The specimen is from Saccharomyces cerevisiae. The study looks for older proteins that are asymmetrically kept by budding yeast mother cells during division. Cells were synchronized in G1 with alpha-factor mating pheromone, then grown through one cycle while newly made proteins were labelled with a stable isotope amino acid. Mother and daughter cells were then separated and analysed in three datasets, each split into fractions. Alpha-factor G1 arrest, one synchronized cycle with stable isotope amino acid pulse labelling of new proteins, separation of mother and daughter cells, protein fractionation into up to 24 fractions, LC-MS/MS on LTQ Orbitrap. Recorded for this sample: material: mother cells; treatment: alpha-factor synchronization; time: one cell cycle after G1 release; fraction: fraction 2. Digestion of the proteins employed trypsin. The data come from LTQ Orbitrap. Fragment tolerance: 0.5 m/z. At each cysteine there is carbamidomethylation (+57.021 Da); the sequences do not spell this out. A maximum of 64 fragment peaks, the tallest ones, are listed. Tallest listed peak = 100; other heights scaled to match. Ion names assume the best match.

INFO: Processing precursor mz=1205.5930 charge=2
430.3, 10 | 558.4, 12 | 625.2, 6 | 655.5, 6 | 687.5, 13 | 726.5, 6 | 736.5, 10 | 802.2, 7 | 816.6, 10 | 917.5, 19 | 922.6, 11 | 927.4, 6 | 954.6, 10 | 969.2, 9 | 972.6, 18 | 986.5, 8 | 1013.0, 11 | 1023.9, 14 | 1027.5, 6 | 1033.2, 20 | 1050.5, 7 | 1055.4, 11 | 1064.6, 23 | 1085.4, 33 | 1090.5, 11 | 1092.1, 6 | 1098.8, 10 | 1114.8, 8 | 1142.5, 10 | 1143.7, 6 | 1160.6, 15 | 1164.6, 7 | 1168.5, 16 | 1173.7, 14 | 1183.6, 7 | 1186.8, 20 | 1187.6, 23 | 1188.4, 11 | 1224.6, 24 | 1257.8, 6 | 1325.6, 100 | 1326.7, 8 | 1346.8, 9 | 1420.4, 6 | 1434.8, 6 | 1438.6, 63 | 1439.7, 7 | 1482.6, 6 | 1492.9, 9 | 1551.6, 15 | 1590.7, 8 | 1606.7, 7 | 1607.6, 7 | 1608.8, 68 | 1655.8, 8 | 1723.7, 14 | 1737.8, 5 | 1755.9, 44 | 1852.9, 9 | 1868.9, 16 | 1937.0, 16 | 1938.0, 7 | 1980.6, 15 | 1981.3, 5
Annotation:
430.3 → y4
558.4 → y5
687.5 → y6
816.6 → y7
917.5 → y8
1064.6 → y9
1224.6 → y10
1325.6 → y11
1438.6 → y12
1551.6 → y13
1608.8 → y14
1755.9 → y15
1868.9 → y16
1033.2 → y18 2+
1098.8 → y19 2+
655.5 → b6
802.2 → b7
972.6 → b9
1085.4 → b10
1186.8 → b11
1346.8 → b12
1723.7 → b15
1852.9 → b16
1590.7 → y14-H2O
1737.8 → y15-H2O
954.6 → b9-H2O
1326.7 → y11 isotope
1439.7 → y12 isotope
Call: VDMPVIFGLLTCM[Oxidation]TEEQALAR
Confidence: 99%
Alternatives: none found
Precursor mass error: -1.2 ppm; Share of listed intensity explained: 64%; Bonds covered: 15 of 20; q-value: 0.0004; Source protein: 6,7-dimethyl-8-ribityllumazine synthase (RIB4, P50861); Organism: Saccharomyces cerevisiae; Neutral mass: 2409.171 Da; Residues the ladder does not order: V1-D2, P4-V5, A18-R21